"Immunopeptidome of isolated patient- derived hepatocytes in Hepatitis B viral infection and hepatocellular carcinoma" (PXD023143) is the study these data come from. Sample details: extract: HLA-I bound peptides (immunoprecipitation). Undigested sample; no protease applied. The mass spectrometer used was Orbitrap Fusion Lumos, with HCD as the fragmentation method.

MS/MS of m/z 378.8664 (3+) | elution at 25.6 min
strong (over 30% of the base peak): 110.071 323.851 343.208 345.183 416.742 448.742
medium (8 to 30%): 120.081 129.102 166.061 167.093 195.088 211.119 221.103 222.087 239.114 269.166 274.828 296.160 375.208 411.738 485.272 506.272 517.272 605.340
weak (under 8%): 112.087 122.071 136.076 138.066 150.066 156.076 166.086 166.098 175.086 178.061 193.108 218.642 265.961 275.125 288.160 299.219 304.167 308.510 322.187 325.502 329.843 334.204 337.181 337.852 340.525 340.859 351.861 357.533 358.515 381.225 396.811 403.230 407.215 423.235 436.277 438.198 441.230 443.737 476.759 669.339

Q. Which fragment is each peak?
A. 166.086: y1+ +F | 322.187: y2+ +R | 423.235: y3+ +T | 669.339: y5+ +VM[Oxidation] | 448.742: y7++ +AR | 517.272: y8++ +H | 345.183: y8+++ | 239.114: b2+ +TH | 506.272: y4-CH4SO+ | 605.340: y5-CH4SO+ | 416.742: y7-CH4SO++ | 485.272: y8-CH4SO++ | 221.103: b2-H2O+ | 211.119: a2+ | 357.533: precursor-CH4SO+++ | 110.071: immonium H | 112.087: immonium R-NH3 | 120.081: immonium F

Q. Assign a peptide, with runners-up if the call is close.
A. THARVM[Oxidation]TRF [99%]